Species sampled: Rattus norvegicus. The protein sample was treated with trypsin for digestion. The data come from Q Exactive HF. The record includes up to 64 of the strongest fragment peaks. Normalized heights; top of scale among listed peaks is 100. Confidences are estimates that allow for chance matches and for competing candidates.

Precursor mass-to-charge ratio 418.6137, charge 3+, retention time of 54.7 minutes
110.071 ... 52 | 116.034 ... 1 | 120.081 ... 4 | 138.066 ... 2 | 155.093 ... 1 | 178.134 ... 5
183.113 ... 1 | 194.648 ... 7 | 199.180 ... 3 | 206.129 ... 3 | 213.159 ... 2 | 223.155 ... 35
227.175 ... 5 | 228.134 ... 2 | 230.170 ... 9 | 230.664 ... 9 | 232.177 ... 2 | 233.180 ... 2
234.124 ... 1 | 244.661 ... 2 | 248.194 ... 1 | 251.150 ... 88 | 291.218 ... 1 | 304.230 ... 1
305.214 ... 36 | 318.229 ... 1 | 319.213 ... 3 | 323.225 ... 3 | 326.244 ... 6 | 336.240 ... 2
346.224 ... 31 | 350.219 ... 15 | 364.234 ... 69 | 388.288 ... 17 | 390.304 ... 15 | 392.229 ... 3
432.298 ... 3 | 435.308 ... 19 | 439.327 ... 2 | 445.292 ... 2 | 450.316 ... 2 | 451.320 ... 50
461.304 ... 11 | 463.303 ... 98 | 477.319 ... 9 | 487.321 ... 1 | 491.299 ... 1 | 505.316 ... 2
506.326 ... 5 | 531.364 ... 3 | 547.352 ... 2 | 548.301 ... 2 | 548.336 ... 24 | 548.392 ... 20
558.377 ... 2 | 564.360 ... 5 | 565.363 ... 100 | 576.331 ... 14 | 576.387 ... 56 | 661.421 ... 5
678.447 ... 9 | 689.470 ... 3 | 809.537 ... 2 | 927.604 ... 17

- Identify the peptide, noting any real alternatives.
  {"HLIVLINK(+304.21)": 0.99}

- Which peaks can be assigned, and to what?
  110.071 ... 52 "immonium H" | 116.034 ... 1 "n/a" | 120.081 ... 4 "n/a" | 138.066 ... 2 "n/a" | 155.093 ... 1 "n/a" | 178.134 ... 5 "n/a"
183.113 ... 1 "n/a" | 194.648 ... 7 "n/a" | 199.180 ... 3 "int(LI-CO)" | 206.129 ... 3 "n/a" | 213.159 ... 2 "int(IV)" | 223.155 ... 35 "a2"
227.175 ... 5 "int(LI)" | 228.134 ... 2 "int(IN)" | 230.170 ... 9 "n/a" | 230.664 ... 9 "n/a" | 232.177 ... 2 "n/a" | 233.180 ... 2 "n/a"
234.124 ... 1 "n/a" | 244.661 ... 2 "n/a" | 248.194 ... 1 "n/a" | 251.150 ... 88 "b2" | 291.218 ... 1 "n/a" | 304.230 ... 1 "n/a"
305.214 ... 36 "intact tag" | 318.229 ... 1 "n/a" | 319.213 ... 3 "n/a" | 323.225 ... 3 "n/a" | 326.244 ... 6 "int(LIV)" | 336.240 ... 2 "a3"
346.224 ... 31 "b3-H2O" | 350.219 ... 15 "n/a" | 364.234 ... 69 "b3" | 388.288 ... 17 "n/a" | 390.304 ... 15 "n/a" | 392.229 ... 3 "n/a"
432.298 ... 3 "n/a" | 435.308 ... 19 "a4" | 439.327 ... 2 "int(LIVL)" | 445.292 ... 2 "b4-H2O" | 450.316 ... 2 "n/a" | 451.320 ... 50 "y1"
461.304 ... 11 "n/a" | 463.303 ... 98 "b4" | 477.319 ... 9 "n/a" | 487.321 ... 1 "n/a" | 491.299 ... 1 "n/a" | 505.316 ... 2 "n/a"
506.326 ... 5 "n/a" | 531.364 ... 3 "n/a" | 547.352 ... 2 "y2-H2O" | 548.301 ... 2 "n/a" | 548.336 ... 24 "y2-NH3" | 548.392 ... 20 "a5"
558.377 ... 2 "b5-H2O" | 564.360 ... 5 "n/a" | 565.363 ... 100 "y2" | 576.331 ... 14 "n/a" | 576.387 ... 56 "b5" | 661.421 ... 5 "y3-NH3"
678.447 ... 9 "y3" | 689.470 ... 3 "b6" | 809.537 ... 2 "n/a" | 927.604 ... 17 "n/a"